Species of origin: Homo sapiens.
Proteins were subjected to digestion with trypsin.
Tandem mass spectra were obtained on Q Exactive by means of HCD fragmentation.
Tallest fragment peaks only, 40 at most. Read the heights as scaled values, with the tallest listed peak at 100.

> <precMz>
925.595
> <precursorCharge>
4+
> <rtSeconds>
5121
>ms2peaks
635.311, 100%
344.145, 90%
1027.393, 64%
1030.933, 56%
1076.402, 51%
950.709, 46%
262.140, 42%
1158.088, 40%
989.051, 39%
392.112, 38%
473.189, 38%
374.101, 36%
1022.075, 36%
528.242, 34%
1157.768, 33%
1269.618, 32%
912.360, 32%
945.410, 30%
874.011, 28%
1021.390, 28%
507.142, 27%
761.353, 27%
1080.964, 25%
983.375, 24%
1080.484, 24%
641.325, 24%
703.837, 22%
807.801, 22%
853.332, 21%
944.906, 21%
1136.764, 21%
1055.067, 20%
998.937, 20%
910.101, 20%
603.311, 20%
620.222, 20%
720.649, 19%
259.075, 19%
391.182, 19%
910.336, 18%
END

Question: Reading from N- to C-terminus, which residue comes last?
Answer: K = lysine.

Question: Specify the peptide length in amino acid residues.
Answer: 32 residues long.

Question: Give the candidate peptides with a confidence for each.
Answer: DLDEM[Oxidation]DDDDDDDDVGDHDDDHPGM[Oxidation]EVVLHEDK (high)

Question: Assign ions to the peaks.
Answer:
  262.140 y2
  391.182 y3
  528.242 y4
  641.325 y5
  1269.618 y11
  635.311 y11^2+
  703.837 y12^2+
  761.353 y13^2+
  944.906 y16^2+
  1030.933 y18^2+
  1080.484 y19^2+
  720.649 y19^3+
  874.011 y23^3+
  912.360 y24^3+
  950.709 y25^3+
  989.051 y26^3+
  1027.393 y27^3+
  1076.402 y28^3+
  1157.768 y30^3+
  344.145 b3
  473.189 b4
  620.222 b5
  603.311 y11-64^2+
  998.937 y18-64^2+
  374.101 int. DEM[Oxidation]-18
  392.112 int. DEM[Oxidation]
  507.142 int. DEM[Oxidation]D
  945.410 y16^2+ iso1

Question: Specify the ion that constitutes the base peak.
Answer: At m/z 635.311 the ion is y11^2+, which denotes the last 11 residues (PGMEVVLHEDK), charge 2+.

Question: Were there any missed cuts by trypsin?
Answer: Count: 0.

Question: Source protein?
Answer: 116 kDa U5 small nuclear ribonucleoprotein component (EFTUD2, Q15029), residues 32 to 63.

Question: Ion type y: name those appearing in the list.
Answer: y2, y3, y4, y5, y11, y12, y13, y16, y18, y19, y23, y24, y25, y26, y27, y28 and y30.